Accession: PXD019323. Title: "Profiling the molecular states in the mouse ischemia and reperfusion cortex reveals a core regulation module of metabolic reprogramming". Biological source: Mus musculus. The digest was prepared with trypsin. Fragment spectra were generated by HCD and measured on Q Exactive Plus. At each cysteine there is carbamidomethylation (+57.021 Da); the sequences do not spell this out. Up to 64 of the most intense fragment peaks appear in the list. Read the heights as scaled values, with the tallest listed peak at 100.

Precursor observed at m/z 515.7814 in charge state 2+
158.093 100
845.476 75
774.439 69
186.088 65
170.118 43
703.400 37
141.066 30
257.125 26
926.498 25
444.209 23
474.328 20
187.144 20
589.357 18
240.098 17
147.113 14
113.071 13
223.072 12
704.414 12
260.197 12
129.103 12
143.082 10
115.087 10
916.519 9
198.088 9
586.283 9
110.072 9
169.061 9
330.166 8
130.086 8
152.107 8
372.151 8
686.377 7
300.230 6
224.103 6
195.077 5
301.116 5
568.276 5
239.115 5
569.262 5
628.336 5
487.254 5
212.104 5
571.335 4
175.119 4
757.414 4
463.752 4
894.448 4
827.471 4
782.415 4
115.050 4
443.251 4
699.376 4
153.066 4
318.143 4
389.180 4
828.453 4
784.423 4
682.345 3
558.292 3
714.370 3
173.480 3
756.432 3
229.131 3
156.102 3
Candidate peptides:
1. NAAANDK(hib)LK: 90%
Molecular formula: C43H75N13O16
Calculated mass: 1029.5455 Da
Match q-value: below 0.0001
From protein: Cytoplasmic dynein 1 heavy chain 1 (Dync1h1, Q9JHU4)
Protein positions: 3231-3239
Taxon: Mus musculus
Neutral mass: 1029.548 Da
Matched peaks:
int. AA-CO	115.087
y1-H2O	129.103
y1-NH3	130.086
int. AA	143.082
y1	147.113
a2	158.093
b2-NH3	169.061
b2	186.088
a3	229.131
b3-H2O	239.115
b3-NH3	240.098
b3	257.125
y2	260.197
int. AND	301.116
int. DK(hib)	330.166
int. AAND	372.151
int. DK(hib)L	443.251
int. NDK(hib)	444.209
y3	474.328
y4	589.357
y5-NH3	686.377
y5	703.400
y6-H2O	756.432
y6-NH3	757.414
y6	774.439
y7-H2O	827.471
y7-NH3	828.453
y7	845.476
y8	916.519